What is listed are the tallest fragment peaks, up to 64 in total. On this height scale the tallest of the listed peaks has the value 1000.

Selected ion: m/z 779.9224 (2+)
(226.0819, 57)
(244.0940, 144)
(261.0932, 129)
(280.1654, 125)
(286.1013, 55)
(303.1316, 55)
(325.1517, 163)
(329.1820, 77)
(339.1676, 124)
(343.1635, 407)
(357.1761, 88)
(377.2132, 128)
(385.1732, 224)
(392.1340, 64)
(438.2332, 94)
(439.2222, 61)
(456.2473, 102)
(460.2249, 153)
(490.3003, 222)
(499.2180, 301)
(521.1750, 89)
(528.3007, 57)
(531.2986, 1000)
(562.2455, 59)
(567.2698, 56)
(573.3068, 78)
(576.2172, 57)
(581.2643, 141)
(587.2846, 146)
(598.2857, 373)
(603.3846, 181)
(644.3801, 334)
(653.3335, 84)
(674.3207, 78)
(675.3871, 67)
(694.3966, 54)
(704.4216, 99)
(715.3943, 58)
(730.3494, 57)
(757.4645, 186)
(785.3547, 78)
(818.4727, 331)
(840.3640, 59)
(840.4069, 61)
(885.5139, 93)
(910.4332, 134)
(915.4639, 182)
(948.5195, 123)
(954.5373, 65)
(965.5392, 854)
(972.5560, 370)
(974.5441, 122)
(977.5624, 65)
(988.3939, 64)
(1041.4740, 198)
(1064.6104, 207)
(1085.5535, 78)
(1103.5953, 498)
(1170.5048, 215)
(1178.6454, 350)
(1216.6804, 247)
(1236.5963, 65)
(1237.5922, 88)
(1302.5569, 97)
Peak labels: {"y4": 531.2986, "y5": 644.3801, "y6": 757.4645, "y7": 885.5139, "y8": 972.5560, "y9": 1103.5953, "y10": 1216.6804, "y12^2+": 715.3943, "b2": 244.0940, "b3": 343.1635, "b4": 456.2473, "b5": 587.2846, "b6": 674.3207, "b8": 915.4639, "y8-H2O": 954.5373, "b2-H2O": 226.0819, "b3-H2O": 325.1517, "b4-H2O": 438.2332, "b4-NH3": 439.2222, "b7-NH3": 785.3547, "internal SQI": 329.1820, "internal IMSQ": 460.2249}
Top candidate: ENVIMSQILPC(+71.04)IK (firm, 99%)
Mods: propionamide on C11
Monoisotopic mass: 1557.8259 Da
Mass error: +2.8 ppm
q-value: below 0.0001
Protein: Serine/threonine-protein phosphatase 2A 65 kDa regulatory subunit A alpha isoform (PPP2R1A, P30153)
Protein's organism: Homo sapiens

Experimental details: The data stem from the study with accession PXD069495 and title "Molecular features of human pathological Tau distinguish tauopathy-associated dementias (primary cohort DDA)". In terms of species, the sample is from Homo sapiens. Recorded for this sample: material: cerebral cortex; clinical group: Alzheimer disease; extract: sarkosyl-insoluble fraction. Digestion enzyme: trypsin. Measurements were performed with timsTOF Pro as the instrument.